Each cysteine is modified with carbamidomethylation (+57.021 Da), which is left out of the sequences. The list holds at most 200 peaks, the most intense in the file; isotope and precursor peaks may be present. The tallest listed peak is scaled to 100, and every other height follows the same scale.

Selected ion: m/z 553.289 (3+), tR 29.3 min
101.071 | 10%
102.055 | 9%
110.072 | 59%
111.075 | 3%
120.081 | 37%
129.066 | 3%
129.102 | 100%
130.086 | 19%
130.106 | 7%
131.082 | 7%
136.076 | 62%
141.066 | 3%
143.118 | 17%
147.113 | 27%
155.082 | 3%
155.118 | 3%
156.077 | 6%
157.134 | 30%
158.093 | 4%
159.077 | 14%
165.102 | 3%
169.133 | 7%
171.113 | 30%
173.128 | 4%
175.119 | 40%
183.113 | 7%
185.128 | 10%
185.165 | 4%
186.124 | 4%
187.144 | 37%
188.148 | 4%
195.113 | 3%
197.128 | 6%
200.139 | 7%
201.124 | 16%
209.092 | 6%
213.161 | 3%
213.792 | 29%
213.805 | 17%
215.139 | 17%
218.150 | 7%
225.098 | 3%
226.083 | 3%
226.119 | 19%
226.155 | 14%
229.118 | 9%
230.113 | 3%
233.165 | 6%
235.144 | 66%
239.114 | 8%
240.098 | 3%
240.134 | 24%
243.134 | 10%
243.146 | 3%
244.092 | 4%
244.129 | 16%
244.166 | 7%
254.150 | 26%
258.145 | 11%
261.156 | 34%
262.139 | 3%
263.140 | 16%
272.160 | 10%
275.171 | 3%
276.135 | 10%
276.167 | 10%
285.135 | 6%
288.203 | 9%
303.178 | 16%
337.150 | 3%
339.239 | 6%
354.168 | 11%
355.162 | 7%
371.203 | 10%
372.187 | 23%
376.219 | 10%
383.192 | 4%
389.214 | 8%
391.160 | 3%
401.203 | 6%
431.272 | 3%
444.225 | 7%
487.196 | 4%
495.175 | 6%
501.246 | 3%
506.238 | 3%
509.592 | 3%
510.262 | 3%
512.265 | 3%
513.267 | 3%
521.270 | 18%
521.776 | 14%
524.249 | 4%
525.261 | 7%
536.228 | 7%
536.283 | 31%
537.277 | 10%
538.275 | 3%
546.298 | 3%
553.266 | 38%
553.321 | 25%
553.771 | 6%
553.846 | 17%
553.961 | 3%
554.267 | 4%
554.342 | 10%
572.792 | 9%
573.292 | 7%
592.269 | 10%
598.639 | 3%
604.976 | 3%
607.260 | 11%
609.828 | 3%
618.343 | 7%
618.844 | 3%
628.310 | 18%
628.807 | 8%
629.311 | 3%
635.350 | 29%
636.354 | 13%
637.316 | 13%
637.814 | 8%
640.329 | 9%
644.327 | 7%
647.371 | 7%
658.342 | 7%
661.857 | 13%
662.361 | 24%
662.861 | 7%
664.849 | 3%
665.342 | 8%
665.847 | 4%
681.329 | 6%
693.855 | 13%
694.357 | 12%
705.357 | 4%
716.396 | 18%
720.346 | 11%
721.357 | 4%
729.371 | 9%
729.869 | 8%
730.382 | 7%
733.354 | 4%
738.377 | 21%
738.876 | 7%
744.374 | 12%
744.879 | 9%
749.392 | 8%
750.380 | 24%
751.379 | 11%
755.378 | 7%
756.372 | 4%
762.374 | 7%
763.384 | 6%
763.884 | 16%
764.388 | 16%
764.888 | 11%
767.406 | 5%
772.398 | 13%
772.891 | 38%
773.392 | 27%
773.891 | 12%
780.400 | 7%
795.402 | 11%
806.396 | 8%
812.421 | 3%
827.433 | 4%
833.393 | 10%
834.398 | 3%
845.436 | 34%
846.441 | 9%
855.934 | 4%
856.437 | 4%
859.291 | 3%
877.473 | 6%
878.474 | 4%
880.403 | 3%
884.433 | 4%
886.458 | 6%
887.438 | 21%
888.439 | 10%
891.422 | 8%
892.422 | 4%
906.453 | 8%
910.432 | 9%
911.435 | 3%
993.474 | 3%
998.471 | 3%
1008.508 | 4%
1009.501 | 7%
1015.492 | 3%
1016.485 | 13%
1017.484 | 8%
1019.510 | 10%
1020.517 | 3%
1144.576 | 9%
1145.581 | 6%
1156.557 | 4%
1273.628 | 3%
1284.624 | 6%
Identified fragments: 147.11 y1 | 261.16 y2 | 131.08 y2(2+) | 389.21 y3 | 195.11 y3(2+) | 536.28 y4 | 635.35 y5 | 750.38 y6 | 887.44 y7 | 444.23 y7(2+) | 1016.49 y8 | 1144.58 y9 | 572.79 y9(2+) | 1273.63 y10 | 637.32 y10(2+) | 693.86 y11(2+) | 744.37 y12(2+) | 772.89 y13(2+) | 171.11 b2 | 272.16 b3 | 512.27 b9(2+) | 756.37 b13(2+) | 129.10 y1-18 | 130.09 y1-17 | 243.15 y2-18 | 244.13 y2-17 | 371.20 y3-18 | 372.19 y3-17 | 733.35 y6-17 | 998.47 y8-18 | 628.31 y10-18(2+) | 763.88 y13-18(2+) | 254.15 b3-18 | 143.12 a2 | 244.17 a3 | 401.20 int. GTLE | 524.25 int. EKEH | 101.07 imm(Q) | 102.06 imm(E) | 110.07 imm(H) | 120.08 imm(F) | 111.08 imm(H) M+1 | 130.11 y1-18 M+1 | 573.29 y9(2+) M+1 | 628.81 y10-18(2+) M+1 | 629.31 y10-18(2+) M+2 | 636.35 y5 M+1 | 637.81 y10(2+) M+1 | 694.36 y11(2+) M+1 | 744.88 y12(2+) M+1 | 751.38 y6 M+1 | 764.39 y13-18(2+) M+1 | 764.89 y13-18(2+) M+2 | 773.39 y13(2+) M+1 | 773.89 y13(2+) M+2 | 888.44 y7 M+1 | 1017.48 y8 M+1 | 1145.58 y9 M+1
Possible peptides:
1. IGTLEKEHN(deam)VFQNK - 99%
Modified residues: deamidation on N9
Molecular formula: C73H116N20O24
Theoretical neutral mass: 1656.8471 Da
Backbone bonds with an ion: 13 of 13
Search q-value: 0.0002
From protein: Kinectin (KTN1, Q86UP2)
Location: 380-393
Residues whose order the peaks leave open: none

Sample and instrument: The sample: material: SDS-PAGE gel band of immunoprecipitate; treatment: immunoprecipitation with monoclonal antibody; extract: antibody pull-down, in-gel digest. Digest: trypsin. Fragmented using HCD.